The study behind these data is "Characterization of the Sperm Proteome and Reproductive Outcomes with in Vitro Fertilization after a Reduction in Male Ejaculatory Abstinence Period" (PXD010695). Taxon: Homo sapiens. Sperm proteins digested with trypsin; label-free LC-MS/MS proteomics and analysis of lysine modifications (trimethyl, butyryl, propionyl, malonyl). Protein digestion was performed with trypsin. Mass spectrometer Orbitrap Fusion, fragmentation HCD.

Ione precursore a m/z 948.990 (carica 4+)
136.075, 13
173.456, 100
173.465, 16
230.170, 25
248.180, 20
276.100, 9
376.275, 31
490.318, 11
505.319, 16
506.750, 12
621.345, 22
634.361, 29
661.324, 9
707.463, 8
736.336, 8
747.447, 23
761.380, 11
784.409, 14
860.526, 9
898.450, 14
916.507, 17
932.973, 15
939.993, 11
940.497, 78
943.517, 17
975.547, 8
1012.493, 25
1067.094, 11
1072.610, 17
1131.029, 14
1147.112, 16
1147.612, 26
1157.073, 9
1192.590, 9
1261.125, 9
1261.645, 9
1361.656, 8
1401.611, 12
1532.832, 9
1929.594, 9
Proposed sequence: [TMT6plex]-DIYYNNMEEVC[Carbamidomethyl]GGEK[TMT6plex]PYLSPDILEEK[TMT6plex], 90%
PTMs: a TMT 6/10/11-plex tag on the N-terminus, carbamidomethylation on C11, a TMT 6/10/11-plex tag on K15 and a TMT 6/10/11-plex tag on K26
Matched intensity: 46%
Backbone bonds with an ion: 15 of 25
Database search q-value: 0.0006
Source protein: Atlastin-3 (ATL3, Q6DD88)
Protein positions: 361-386
Taxon: Homo sapiens
Precursor neutral mass: 3791.931 Da
Assigned peaks: [(136.075, "imm Y"), (230.170, "tag ion"), (376.275, "y(1)"), (505.319, "y(2)"), (621.345, "b(3)"), (634.361, "y(3)"), (747.447, "y(4)"), (784.409, "b(4)"), (860.526, "y(5)"), (898.450, "b(5)"), (975.547, "y(6)"), (1012.493, "b(6)"), (1067.094, "y(15)^2+"), (1072.610, "y(7)"), (1131.029, "b(15)^2+"), (1147.112, "y(16)^2+"), (1147.612, "y(16)^2+ iso1"), (1401.611, "b(9)"), (1532.832, "y(11)")]